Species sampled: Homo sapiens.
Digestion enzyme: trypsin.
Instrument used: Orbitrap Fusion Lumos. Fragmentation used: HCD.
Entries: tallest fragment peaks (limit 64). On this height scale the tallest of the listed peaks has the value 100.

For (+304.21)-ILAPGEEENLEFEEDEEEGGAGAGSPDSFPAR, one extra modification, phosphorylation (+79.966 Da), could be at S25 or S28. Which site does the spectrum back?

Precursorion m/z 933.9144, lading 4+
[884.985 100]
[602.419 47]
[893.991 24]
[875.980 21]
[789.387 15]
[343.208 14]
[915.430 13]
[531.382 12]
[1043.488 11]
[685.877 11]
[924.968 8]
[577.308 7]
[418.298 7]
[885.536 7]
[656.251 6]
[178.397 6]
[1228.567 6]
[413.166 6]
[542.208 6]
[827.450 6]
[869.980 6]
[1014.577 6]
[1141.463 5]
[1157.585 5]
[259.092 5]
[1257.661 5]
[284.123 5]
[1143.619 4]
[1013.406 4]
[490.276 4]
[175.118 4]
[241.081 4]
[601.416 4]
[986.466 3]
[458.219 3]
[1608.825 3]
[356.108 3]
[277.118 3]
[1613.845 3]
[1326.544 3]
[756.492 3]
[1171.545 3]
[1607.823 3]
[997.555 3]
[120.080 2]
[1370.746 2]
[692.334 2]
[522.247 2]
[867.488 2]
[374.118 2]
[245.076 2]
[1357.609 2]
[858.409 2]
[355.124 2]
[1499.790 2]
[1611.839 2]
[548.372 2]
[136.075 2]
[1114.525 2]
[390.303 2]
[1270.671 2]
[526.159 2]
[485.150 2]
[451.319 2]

The fragment evidence, y5 at 577.308, y6 at 692.334 and y7 at 789.387, agrees with S25 but not with S28. Assigned site S25: (+304.21)-ILAPGEEENLEFEEDEEEGGAGAGS(+79.97)PDSFPAR.

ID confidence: firm, 99%
Identified fragments:
- 602.42: b3
- 789.39: y7
- 343.21: y3
- 915.43: y9-H3PO4
- 531.38: b2
- 1043.49: y11-H3PO4
- 577.31: y5
- 418.30: b1
- 885.54: b6
- 656.25: int PGEEEN
- 1228.57: y14-H3PO4
- 413.17: int PGEE
- 542.21: int PGEEE
- 1014.58: b7
- 1141.46: y11
- 259.09: int EE
- 1257.66: b9
- 284.12: int PGE
- 1143.62: b8
- 1013.41: y9
- 490.28: y4
- 175.12: y1
- 241.08: int EE-H2O
- 986.47: y10-H3PO4
- 458.22: y9-H3PO4(2+)
- 356.11: int EED-H2O
- 277.12: int EF
- 1326.54: y14
- 756.49: b5
- 1171.55: y13-H3PO4
- 120.08: imm. F
- 1370.75: b10
- 692.33: y6
- 522.25: y11-H3PO4(2+)
- 374.12: int EED
- 245.08: int ED
- 1357.61: y15-H3PO4
- 858.41: y8-H3PO4
- 1499.79: b11
- 1114.53: y12-H3PO4
- 390.30: a1